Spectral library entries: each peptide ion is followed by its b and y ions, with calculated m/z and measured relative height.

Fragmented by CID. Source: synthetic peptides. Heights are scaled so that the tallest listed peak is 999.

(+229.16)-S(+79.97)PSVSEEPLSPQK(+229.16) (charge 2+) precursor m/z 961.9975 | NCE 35
376.276 140 y1
397.169 290 b1
504.334 30 y2
601.387 509 y3
680.322 70 b4
688.419 240 y4
715.390 20 y11++
763.917 50 y12++
767.354 10 b5
801.503 40 y5
896.396 110 b6
898.556 999 y6
1025.439 360 b7
1027.599 180 y7
1156.641 100 y8
1235.576 110 b9
1243.673 420 y9
1322.608 20 b10
1342.742 70 y10
1526.826 509 y12
1547.719 30 b12

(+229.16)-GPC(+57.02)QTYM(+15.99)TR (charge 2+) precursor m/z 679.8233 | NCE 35
276.167 130 y2
287.192 559 b1
344.160 40 y5++
384.244 40 b2
423.202 80 y3
488.205 100 y7++
536.731 180 y8++
544.275 210 b3
586.265 230 y4
672.334 769 b4
687.313 110 y5
773.381 599 b5
815.372 160 y6
936.445 999 b6
975.402 60 y7
1072.455 629 y8
1083.480 589 b7
1184.528 340 b8

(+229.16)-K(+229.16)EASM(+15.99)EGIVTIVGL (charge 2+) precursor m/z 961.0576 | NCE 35
502.324 11 y5
587.428 22 b1
604.323 65 b7++
660.865 228 b8++
710.400 445 b9++
716.471 22 b2
760.923 760 b10++
771.497 22 y8
787.508 22 b3
817.465 521 b11++
867.000 999 b12++
895.510 293 b13++
1021.575 11 b5
1150.618 33 b6
1207.639 11 b7
1320.723 76 b8
1419.792 87 b9
1520.839 11 b10

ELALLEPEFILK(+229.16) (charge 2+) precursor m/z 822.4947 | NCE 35
243.134 30 b2
314.171 40 b3
376.276 250 y1
427.255 80 b4
488.307 40 y6++
489.360 180 y2
540.339 110 b5
602.444 80 y3
609.371 30 y8++
665.913 40 y9++
669.382 430 b6
701.431 50 y10++
749.512 60 y4
757.973 40 y11++
766.435 50 b7
878.555 20 y5
895.477 10 b8
975.608 999 y6
1042.546 40 b9
1104.650 320 y7
1155.630 100 b10
1217.734 110 y8
1268.714 120 b11
1401.855 30 y10

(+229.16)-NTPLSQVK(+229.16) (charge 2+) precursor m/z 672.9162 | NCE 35
344.213 300 b1
376.276 320 y1
402.263 30 y5++
445.261 390 b2
450.789 10 y6++
475.344 180 y2
501.313 20 y7++
542.314 20 b3
603.403 110 y3
655.398 230 b4
690.435 220 y4
742.430 90 b5
803.519 60 y5
870.488 170 b6
900.572 999 y6
969.557 190 b7
1001.619 210 y7

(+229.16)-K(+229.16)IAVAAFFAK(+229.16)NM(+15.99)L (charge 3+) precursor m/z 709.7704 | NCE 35
294.218 20 b1++
350.760 40 b2++
386.278 160 b3++
393.180 30 y3
435.812 170 b4++
471.331 280 b5++
484.775 30 y6++
506.850 350 b6++
558.310 30 y7++
580.384 350 b7++
587.428 40 b1
593.828 20 y8++
653.918 320 b8++
678.881 40 y10++
689.437 999 b9++
750.438 90 y4
771.549 20 b3
821.475 120 y5
868.065 260 b10++
870.618 30 b4
925.087 80 b11++
941.655 30 b5
968.544 100 y6
1012.692 50 b6
1115.612 50 y7
1159.760 30 b7
1186.649 20 y8
1257.686 20 y9
1306.829 10 b8

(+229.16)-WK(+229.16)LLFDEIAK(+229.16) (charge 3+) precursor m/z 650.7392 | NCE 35
376.276 160 y1
387.257 70 b2++
416.250 20 b1
443.799 130 b3++
447.313 250 y2
500.341 350 b4++
560.397 270 y3
573.876 190 b5++
631.389 999 b6++
689.440 310 y4
695.910 250 b7++
752.452 280 b8++
767.984 80 y9++
773.507 10 b2
787.971 100 b9++
804.466 120 y5
886.591 20 b3
951.535 110 y6
1064.619 20 y7
1146.744 30 b5
1177.703 10 y8
1261.771 10 b6

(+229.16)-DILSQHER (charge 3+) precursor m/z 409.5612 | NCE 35
175.119 190 y1
221.114 420 y3++
285.143 40 y4++
304.162 270 y2
328.659 270 y5++
345.197 280 b1
385.201 70 y6++
441.220 999 y3
458.281 899 b2
462.261 200 b6++
526.782 370 b7++
569.279 230 y4
571.365 589 b3
656.311 440 y5
658.397 170 b4
769.395 20 y6
786.456 120 b5

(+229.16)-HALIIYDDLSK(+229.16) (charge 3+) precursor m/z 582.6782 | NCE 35
332.721 102 b4++
376.276 704 y1
389.263 218 b5++
438.266 13 b2
463.308 999 y2
470.795 102 b6++
485.258 77 y6++
528.308 243 b7++
541.800 51 y7++
551.350 90 b3
576.392 115 y3
585.821 90 b8++
642.363 884 b9++
664.434 243 b4
685.880 26 b10++
691.419 115 y4
777.518 230 b5
806.446 128 y5
940.582 13 b6
969.509 51 y6

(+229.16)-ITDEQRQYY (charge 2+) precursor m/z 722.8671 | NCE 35
315.156 90 y4++
343.254 140 b1
345.145 50 y2
379.185 10 y5++
444.302 70 b2
473.203 30 y3
486.769 230 b6++
550.799 180 b7++
551.744 10 y8++
559.329 999 b3
629.304 50 y4
632.330 310 b8++
688.371 460 b4
757.363 410 y5
816.430 120 b5
886.405 709 y6
972.531 50 b6
1001.432 70 y7
1102.480 260 y8

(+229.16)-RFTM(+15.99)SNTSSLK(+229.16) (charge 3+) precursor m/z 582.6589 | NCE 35
376.276 999 y1
489.360 666 y2
542.276 666 b7++
576.392 999 y3
629.308 333 b9++
663.424 999 y4
764.472 666 y5

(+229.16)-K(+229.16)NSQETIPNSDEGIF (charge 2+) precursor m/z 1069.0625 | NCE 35
587.428 20 b1
630.372 130 b7++
667.293 10 y6
701.471 20 b2
735.919 40 b9++
779.435 30 b10++
788.503 10 b3
836.949 360 b11++
878.389 440 y8
901.470 160 b12++
916.562 40 b4
929.981 340 b13++
986.523 500 b14++
991.473 30 y9
1045.604 80 b5
1146.652 200 b6
1259.736 999 b7
1470.832 20 b9